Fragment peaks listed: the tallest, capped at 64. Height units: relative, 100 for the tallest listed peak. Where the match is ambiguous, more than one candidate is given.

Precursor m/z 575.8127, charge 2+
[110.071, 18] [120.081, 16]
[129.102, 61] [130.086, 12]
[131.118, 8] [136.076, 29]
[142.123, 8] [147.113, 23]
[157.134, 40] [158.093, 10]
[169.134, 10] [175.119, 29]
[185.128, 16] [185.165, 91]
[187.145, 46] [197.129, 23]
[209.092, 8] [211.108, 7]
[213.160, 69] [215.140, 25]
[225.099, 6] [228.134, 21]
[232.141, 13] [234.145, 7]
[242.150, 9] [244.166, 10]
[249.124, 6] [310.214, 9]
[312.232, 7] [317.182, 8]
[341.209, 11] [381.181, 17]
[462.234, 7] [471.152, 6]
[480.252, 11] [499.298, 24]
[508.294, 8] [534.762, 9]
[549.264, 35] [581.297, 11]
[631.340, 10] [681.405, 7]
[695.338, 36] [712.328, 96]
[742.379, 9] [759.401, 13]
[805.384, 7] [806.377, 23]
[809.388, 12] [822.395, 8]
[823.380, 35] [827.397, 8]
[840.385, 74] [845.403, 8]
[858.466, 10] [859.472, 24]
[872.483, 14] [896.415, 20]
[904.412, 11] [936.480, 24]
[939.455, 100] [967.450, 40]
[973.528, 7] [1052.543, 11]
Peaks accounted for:
ion	m/z
y1-H2O+	129.102
y1-NH3+	130.086
y1+	147.113
a2+	187.145
b2-H2O+	197.129
b2+	215.140
y2+	234.145
b3-H2O+	310.214
y3-CH4SO+	317.182
y3+	381.181
y4-H2O+	462.234
y4+	480.252
y5+	581.297
y6-CH4SO+	631.340
y6+	695.338
y7-CH4SO+	759.401
y7-H2O+	805.384
y7-NH3+	806.377
y8-CH4SO+	872.483
y8+	936.480
y9-CH4SO+	973.528
First choice: LTLQNTVM[+15.9949]SK (99%)
Molecular formula: C48H87N13O17S | Monoisotopic mass: 1149.6064 Da | Mass error: +3.9 ppm | Matched intensity: 28% | Backbone bonds with an ion: 7 of 9 | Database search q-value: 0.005 | Measured neutral mass: 1149.611 Da | Residues the ladder does not order: L1-T2, L3-Q4

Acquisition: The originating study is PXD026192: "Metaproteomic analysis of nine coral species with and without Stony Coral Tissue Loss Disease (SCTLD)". Conditions of this sample: organism: Pseudodiploria strigosa; material: coral nubbin (tissue with skeleton). Proteolytic enzyme: trypsin. MS used: Orbitrap Fusion Lumos.